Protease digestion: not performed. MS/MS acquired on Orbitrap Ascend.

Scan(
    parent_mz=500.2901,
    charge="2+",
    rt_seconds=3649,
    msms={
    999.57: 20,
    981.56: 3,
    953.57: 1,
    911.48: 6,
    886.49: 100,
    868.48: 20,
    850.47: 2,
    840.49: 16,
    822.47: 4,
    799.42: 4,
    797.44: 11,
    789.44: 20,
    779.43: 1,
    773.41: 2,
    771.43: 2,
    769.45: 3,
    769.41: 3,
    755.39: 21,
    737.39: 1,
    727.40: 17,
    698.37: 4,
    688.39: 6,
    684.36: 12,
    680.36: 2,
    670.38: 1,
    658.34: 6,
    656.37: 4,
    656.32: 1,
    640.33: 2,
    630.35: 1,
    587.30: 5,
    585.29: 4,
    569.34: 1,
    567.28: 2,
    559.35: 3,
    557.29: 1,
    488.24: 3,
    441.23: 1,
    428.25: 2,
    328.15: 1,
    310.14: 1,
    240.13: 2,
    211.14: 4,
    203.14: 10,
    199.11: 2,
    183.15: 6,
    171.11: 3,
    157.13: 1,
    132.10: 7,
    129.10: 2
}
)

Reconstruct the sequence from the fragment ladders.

Neutral mass 998.566 Da (precursor m/z 500.2901, 2+).

With water plus a proton (19.018) as the starting point, the y ladder from the C-terminus reads:
y1 132.10: +113.08 = L/I
y2 203.14: +71.04 = A
y? 559.35: +356.21 = a stretch that the mass alone does not identify
y? 688.39: +129.04 = E
y? 789.44: +101.05 = T
y? 886.49: +97.05 = P
End of the y ladder to MH+: 113.08 = L/I

Start at 1.007 (a proton) and follow the b series from the N-terminus:
b2 211.14: +210.13 = maybe L/I + P; order not shown
b4 441.23: +230.09 = maybe E + T, or M + V; order not shown
b6 698.37: +257.14 = maybe E + K, or R + T; order not shown
b7 797.44: +99.07 = V
b8 868.48: +71.04 = A
Beyond the last b ion, up to the whole peptide (MH+, less water): 113.08 = L/I

Sequence with mass gaps: LPTE[257.14 Da]VAL. I and L are not distinguished.

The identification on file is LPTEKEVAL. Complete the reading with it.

- KE: calculated 257.138, observed 257.14
The whole peptide comes to 998.565 Da, against 998.566 measured.

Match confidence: very strong, 99%
Peak identities:
- y(1), 132.10
- internal VA, 171.11
- a(2), 183.15
- internal PT, 199.11
- y(2), 203.14
- b(2), 211.14
- internal PTE-H2O, 310.14
- internal PTE, 328.15
- internal KEVA, 428.25
- b(4), 441.23
- internal TEKE, 488.24
- y(5), 559.35
- internal PTEKE, 585.29
- y(6)-H2O, 670.38
- b(6)-H2O, 680.36
- internal PTEKEV, 684.36
- y(6), 688.39
- b(6), 698.37
- y(7)-H2O, 771.43
- b(7)-H2O, 779.43
- y(7), 789.44
- b(7), 797.44
- a(8), 840.49
- b(8)-H2O, 850.47
- b(8), 868.48
- y(8), 886.49
- parent, 999.57